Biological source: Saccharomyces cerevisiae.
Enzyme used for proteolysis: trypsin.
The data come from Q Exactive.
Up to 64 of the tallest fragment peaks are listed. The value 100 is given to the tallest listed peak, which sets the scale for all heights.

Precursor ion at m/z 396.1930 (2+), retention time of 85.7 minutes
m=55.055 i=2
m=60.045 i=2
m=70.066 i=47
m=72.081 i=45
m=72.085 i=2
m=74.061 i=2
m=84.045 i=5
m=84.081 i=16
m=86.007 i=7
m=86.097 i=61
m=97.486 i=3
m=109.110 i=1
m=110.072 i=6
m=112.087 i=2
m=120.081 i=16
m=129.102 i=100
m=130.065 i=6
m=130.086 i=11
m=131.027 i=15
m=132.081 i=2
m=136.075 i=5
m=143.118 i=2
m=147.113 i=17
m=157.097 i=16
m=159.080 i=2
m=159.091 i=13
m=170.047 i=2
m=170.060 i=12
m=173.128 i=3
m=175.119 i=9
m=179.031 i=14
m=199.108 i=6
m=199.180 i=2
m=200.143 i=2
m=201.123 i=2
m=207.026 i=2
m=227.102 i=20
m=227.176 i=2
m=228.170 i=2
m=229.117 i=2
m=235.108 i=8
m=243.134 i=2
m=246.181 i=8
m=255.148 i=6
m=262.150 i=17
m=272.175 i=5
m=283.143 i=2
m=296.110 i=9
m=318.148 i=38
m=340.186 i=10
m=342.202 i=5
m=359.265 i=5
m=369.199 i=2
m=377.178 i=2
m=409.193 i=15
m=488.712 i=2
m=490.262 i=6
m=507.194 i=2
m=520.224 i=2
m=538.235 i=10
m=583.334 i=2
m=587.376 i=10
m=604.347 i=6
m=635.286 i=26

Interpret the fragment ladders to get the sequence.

The precursor ion at m/z 396.1930 carries charge 2+, so its neutral mass is 790.371 Da.

From a start of water plus a proton (19.018), the y ions read from the C-terminal end:
y1 147.113: +128.095 = K
y2 296.110: +148.997 = C(+45.99)
y3 409.193: +113.083 = L/I
y4 538.235: +129.042 = E
y5 635.286: +97.051 = P
The whole peptide (MH+) lies 156.09 above the last y ion, matching a gap that could be R, or G + V

Sequence with mass gaps: <156.09>PELC[Methylthio]K. I and L are not distinguished.

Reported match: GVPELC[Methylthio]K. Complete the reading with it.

GV weighs 156.090, for the gap of 156.09.
Peptide mass: 790.372 Da (calculated).

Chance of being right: 99%
What each peak is:
- 70.066: imm. P
- 72.081: imm. V
- 84.045: imm. E-H2O
- 84.081: imm. K-NH3
- 86.097: imm. L/I
- 129.102: a2
- 130.086: y1-NH3
- 147.113: y1
- 157.097: b2
- 199.108: internal-PE-CO
- 227.102: internal-PE
- 243.134: internal-EL
- 296.110: y2
- 318.148: y5(2+)
- 340.186: internal-PEL
- 409.193: y3
- 520.224: y4-H2O
- 538.235: y4
- 635.286: y5